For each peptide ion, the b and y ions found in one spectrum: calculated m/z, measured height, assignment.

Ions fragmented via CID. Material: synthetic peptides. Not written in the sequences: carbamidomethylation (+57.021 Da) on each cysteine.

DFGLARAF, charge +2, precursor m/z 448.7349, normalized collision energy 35
- 166.086(0.28) (y1+)
- 237.123(0.07) (y2+)
- 263.103(0.40) (b2+)
- 317.687(0.03) (y6++)
- 320.124(0.21) (b3+)
- 366.195(0.32) (b7++)
- 391.221(0.06) (y7++)
- 393.224(0.17) (y3+)
- 433.208(0.70) (b4+)
- 464.262(1.00) (y4+)
- 504.245(0.10) (b5+)
- 577.346(0.08) (y5+)
- 634.367(0.97) (y6+)
- 660.346(0.07) (b6+)
- 731.383(0.23) (b7+)

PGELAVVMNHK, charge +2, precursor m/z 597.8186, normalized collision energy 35
- 284.124(0.58) (b3+)
- 314.665(0.06) (y5++)
- 364.200(0.04) (y6++)
- 397.208(0.51) (b4+)
- 398.215(0.29) (y3+)
- 399.718(0.03) (y7++)
- 456.260(0.07) (y8++)
- 468.245(0.54) (b5+)
- 520.781(0.14) (y9++)
- 524.766(0.14) (b10++)
- 529.255(0.48) (y4+)
- 549.292(0.40) (y10++)
- 567.314(0.63) (b6+)
- 628.324(0.92) (y5+)
- 666.382(0.31) (b7+)
- 727.392(1.00) (y6+)
- 797.423(0.19) (b8+)
- 798.429(0.94) (y7+)
- 911.513(0.41) (y8+)
- 1040.556(0.08) (y9+)
- 1048.524(0.16) (b10+)
- 1097.577(0.08) (y10+)

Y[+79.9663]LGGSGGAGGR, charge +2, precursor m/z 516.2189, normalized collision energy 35
- 175.119(0.01) (y1+)
- 232.140(0.02) (y2+)
- 289.162(0.09) (y3+)
- 357.121(0.23) (b2+)
- 360.199(0.04) (y4+)
- 394.704(0.03) (y10++)
- 414.142(0.07) (b3+)
- 417.220(0.06) (y5+)
- 471.164(0.05) (b4+)
- 474.242(0.14) (y6+)
- 558.196(0.03) (b5+)
- 561.274(0.12) (y7+)
- 615.217(0.01) (b6+)
- 618.295(0.14) (y8+)
- 672.239(0.01) (b7+)
- 675.317(1.00) (y9+)
- 743.276(0.04) (b8+)
- 788.401(0.01) (y10+)
- 800.297(0.02) (b9+)
- 857.319(0.01) (b10+)

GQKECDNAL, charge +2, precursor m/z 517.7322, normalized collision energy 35
- 186.087(0.12) (b2+)
- 203.139(0.12) (y2+)
- 314.182(0.07) (b3+)
- 317.182(0.02) (y3+)
- 416.666(0.07) (b7++)
- 432.209(0.07) (y4+)
- 443.225(0.78) (b4+)
- 452.185(1.00) (b8++)
- 592.240(0.07) (y5+)
- 603.255(0.12) (b5+)
- 718.282(0.20) (b6+)
- 721.282(0.10) (y6+)
- 832.325(0.17) (b7+)
- 849.377(0.32) (y7+)
- 903.362(0.17) (b8+)

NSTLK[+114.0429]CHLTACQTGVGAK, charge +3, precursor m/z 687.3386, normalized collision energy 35
- 202.082(0.04) (b2+)
- 218.150(0.02) (y2+)
- 266.658(0.04) (y6++)
- 275.171(0.05) (y3+)
- 303.130(0.04) (b3+)
- 374.240(0.06) (y4+)
- 410.703(0.05) (y8++)
- 416.214(0.03) (b4+)
- 431.261(0.06) (y5+)
- 446.221(0.04) (y9++)
- 478.224(0.05) (b7++)
- 496.745(0.02) (y10++)
- 532.309(0.10) (y6+)
- 534.766(0.06) (b8++)
- 553.287(0.09) (y11++)
- 585.290(0.08) (b9++)
- 620.809(0.45) (b10++)
- 621.817(0.15) (y12++)
- 658.352(0.20) (b5+)
- 660.367(0.27) (y7+)
- 700.824(0.03) (b11++)
- 701.832(0.25) (y13++)
- 764.853(0.04) (b12++)
- 815.377(0.05) (b13++)
- 818.383(0.03) (b6+)
- 820.398(0.17) (y8+)
- 822.901(1.00) (y14++)
- 843.888(0.03) (b14++)
- 879.443(0.56) (y15++)
- 891.435(0.24) (y9+)
- 893.422(0.06) (b15++)
- 921.933(0.05) (b16++)
- 929.967(0.57) (y16++)
- 955.441(0.05) (b7+)
- 957.451(0.07) (b17++)
- 973.483(0.09) (y17++)
- 992.483(0.22) (y10+)
- 1068.526(0.01) (b8+)
- 1105.567(0.06) (y11+)
- 1169.573(0.01) (b9+)
- 1242.626(0.01) (y12+)

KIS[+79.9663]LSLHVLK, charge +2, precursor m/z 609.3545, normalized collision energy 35
- 242.186(0.30) (b2+)
- 260.197(0.25) (y2+)
- 305.154(0.01) (b5++)
- 359.265(0.16) (y3+)
- 361.696(0.01) (b6++)
- 409.185(0.06) (b3+)
- 430.225(0.50) (b7++)
- 479.760(0.80) (b8++)
- 488.765(0.09) (y8++)
- 496.324(1.00) (y4+)
- 522.269(0.27) (b4+)
- 536.302(0.31) (b9++)
- 545.307(0.32) (y9++)
- 609.408(0.04) (y5+)
- 696.440(0.45) (y6+)
- 722.385(0.07) (b6+)
- 809.524(0.43) (y7+)
- 859.444(0.16) (b7+)
- 958.512(0.41) (b8+)
- 976.523(0.26) (y8+)
- 1071.596(0.35) (b9+)
- 1089.607(0.10) (y9+)

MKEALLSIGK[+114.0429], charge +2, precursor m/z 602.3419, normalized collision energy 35
- 260.143(0.09) (b2+)
- 261.156(0.24) (y1+)
- 318.177(0.62) (y2+)
- 372.734(0.01) (y6++)
- 389.185(0.05) (b3+)
- 431.261(0.21) (y3+)
- 460.222(0.07) (b4+)
- 472.774(0.01) (y8++)
- 518.293(1.00) (y4+)
- 536.822(0.04) (y9++)
- 573.307(0.40) (b5+)
- 631.377(0.41) (y5+)
- 686.391(0.96) (b6+)
- 744.461(0.13) (y6+)
- 773.423(0.20) (b7+)
- 815.499(0.08) (y7+)
- 886.507(0.38) (b8+)
- 943.528(0.14) (b9+)
- 944.541(0.21) (y8+)

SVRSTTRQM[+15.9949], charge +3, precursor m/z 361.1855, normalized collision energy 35
- 166.053(0.09) (y1+)
- 187.108(0.15) (b2+)
- 225.610(0.03) (y3++)
- 266.148(0.12) (b5++)
- 276.134(0.12) (y4++)
- 294.112(0.15) (y2+)
- 316.672(0.09) (b6++)
- 343.209(0.33) (b3+)
- 394.722(0.42) (b7++)
- 448.224(1.00) (y7++)
- 450.213(0.24) (y3+)
- 458.752(0.33) (b8++)
- 497.759(0.09) (y8++)
- 531.289(0.03) (b5+)
- 551.261(0.21) (y4+)

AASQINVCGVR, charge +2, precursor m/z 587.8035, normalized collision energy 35
- 175.119(0.17) (y1+)
- 230.114(0.09) (b3+)
- 274.187(0.04) (y2+)
- 331.209(0.23) (y3+)
- 352.679(0.02) (y6++)
- 358.172(0.20) (b4+)
- 409.221(0.04) (y7++)
- 471.256(0.41) (b5+)
- 473.250(0.33) (y8++)
- 491.239(0.69) (y4+)
- 516.766(0.08) (y9++)
- 552.285(0.16) (y10++)
- 684.367(0.20) (b7+)
- 704.351(1.00) (y6+)
- 817.435(0.64) (y7+)
- 844.398(0.13) (b8+)
- 901.420(0.02) (b9+)
- 945.493(0.13) (y8+)
- 1000.488(0.16) (b10+)

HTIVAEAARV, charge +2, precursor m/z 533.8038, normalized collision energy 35
- 239.114(0.39) (b2+)
- 274.187(0.02) (y2+)
- 308.674(0.04) (y6++)
- 345.224(0.03) (y3+)
- 352.198(0.10) (b3+)
- 416.262(0.18) (y4+)
- 451.266(0.13) (b4+)
- 475.264(0.60) (b9++)
- 522.303(0.02) (b5+)
- 545.304(0.11) (y5+)
- 616.341(0.39) (y6+)
- 651.346(0.07) (b6+)
- 715.410(0.58) (y7+)
- 722.383(0.03) (b7+)
- 793.420(0.02) (b8+)
- 828.494(1.00) (y8+)
- 929.541(0.37) (y9+)